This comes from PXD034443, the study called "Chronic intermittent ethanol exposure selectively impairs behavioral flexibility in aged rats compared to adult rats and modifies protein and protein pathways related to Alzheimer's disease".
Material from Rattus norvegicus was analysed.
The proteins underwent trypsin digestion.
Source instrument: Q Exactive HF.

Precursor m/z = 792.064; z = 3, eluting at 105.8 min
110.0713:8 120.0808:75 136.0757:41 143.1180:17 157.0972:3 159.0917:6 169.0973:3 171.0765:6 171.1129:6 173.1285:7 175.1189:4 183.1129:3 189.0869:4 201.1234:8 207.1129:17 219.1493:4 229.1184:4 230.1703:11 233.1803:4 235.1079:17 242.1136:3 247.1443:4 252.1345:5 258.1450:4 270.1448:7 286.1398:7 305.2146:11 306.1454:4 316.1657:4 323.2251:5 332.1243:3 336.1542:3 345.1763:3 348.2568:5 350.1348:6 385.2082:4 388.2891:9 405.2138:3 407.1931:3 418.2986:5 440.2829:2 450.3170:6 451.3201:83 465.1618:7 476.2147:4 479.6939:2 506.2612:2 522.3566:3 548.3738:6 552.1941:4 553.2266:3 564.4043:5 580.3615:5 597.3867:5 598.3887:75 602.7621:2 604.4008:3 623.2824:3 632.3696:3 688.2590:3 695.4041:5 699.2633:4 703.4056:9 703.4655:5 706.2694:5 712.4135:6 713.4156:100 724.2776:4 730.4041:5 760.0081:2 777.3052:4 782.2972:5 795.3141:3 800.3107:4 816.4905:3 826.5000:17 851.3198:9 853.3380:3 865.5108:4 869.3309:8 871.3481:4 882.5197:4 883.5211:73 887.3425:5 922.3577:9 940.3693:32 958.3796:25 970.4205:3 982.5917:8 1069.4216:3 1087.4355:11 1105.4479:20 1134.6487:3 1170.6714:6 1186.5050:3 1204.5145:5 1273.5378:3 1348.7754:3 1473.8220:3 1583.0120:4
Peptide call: YADDSFTSAFVSTVGIDFK(+304.21)
ID confidence: 0.99
Competing matches: none in contention
Molecular formula: C103[13C]7H161N21[15N]2O35
Theoretical neutral mass: 2373.1701 Da
Explained intensity: 77%
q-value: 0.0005
Observed mass: 2373.170 Da
Order not shown by the fragments: Y1-A2, S12-T13
Assignments:
| m/z | ion |
|---|---|
| 451.3201 | y1 |
| 598.3887 | y2 |
| 713.4156 | y3 |
| 826.5000 | y4 |
| 883.5211 | y5 |
| 982.5917 | y6 |
| 1170.6714 | y8 |
| 235.1079 | b2 |
| 350.1348 | b3 |
| 465.1618 | b4 |
| 552.1941 | b5 |
| 699.2633 | b6 |
| 800.3107 | b7 |
| 887.3425 | b8 |
| 958.3796 | b9 |
| 1105.4479 | b10 |
| 1204.5145 | b11 |
| 695.4041 | y3-18 |
| 865.5108 | y5-18 |
| 332.1243 | b3-18 |
| 782.2972 | b7-18 |
| 869.3309 | b8-18 |
| 940.3693 | b9-18 |
| 1087.4355 | b10-18 |
| 1186.5050 | b11-18 |
| 1273.5378 | b12-18 |
| 207.1129 | a2 |
| 143.1180 | internal GI-28 |
| 157.0972 | internal VG |
| 171.0765 | internal TS-18 |
| 171.1129 | internal GI |
| 173.1285 | internal TV-28 |
| 183.1129 | internal TV-18 |
| 189.0869 | internal TS |
| 201.1234 | internal TV |
| 219.1493 | internal FV-28 |
| 229.1184 | internal ID |
| 247.1443 | internal FV |
| 258.1450 | internal TVG |
| 286.1398 | internal GID |
| 306.1454 | internal SAF |
| 336.1542 | internal SFT |
| 345.1763 | internal STVG |
| 385.2082 | internal VGID |
| 405.2138 | internal SAFV |
| 407.1931 | internal FTSA |
| 120.0808 | imm. F |
| 136.0757 | imm. Y |
| 305.2146 | tag ion |